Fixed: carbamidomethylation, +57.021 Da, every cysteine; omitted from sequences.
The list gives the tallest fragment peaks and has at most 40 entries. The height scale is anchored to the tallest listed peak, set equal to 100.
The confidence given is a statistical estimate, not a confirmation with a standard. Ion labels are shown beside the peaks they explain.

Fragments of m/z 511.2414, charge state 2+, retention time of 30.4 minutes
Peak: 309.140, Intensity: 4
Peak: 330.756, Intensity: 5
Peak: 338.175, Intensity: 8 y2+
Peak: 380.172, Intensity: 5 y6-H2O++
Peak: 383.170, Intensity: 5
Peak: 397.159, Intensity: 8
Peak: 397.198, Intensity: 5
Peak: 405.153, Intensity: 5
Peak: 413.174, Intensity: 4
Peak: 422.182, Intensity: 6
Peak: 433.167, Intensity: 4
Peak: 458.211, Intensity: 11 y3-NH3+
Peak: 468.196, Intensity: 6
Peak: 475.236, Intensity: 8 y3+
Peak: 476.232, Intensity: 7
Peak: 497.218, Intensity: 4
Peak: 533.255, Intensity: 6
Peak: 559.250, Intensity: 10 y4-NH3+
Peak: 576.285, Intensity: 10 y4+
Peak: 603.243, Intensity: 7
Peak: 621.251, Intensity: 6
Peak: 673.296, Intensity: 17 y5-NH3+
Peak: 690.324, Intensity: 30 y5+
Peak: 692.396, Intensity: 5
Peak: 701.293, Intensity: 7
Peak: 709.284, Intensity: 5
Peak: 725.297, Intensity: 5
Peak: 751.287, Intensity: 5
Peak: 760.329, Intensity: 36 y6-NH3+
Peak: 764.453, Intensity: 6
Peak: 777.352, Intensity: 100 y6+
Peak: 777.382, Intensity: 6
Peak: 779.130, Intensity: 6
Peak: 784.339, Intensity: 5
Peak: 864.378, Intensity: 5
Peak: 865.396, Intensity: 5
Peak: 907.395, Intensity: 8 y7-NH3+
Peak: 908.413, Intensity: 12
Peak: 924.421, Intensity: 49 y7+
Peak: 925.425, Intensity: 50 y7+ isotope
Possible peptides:
1. PFSNTHYR (99%)
Chemical formula: C46H64N14O13; Monoisotopic mass: 1020.4777 Da; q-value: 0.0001; Neutral mass: 1020.468 Da

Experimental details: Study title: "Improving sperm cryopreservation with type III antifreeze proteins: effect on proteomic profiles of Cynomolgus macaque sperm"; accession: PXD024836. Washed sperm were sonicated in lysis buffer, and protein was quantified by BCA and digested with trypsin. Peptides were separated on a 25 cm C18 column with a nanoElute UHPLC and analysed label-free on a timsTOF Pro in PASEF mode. Sample details: organism: Macaca fascicularis; material: sperm. The digesting enzyme was trypsin. The mass spectrometer was timsTOF Pro.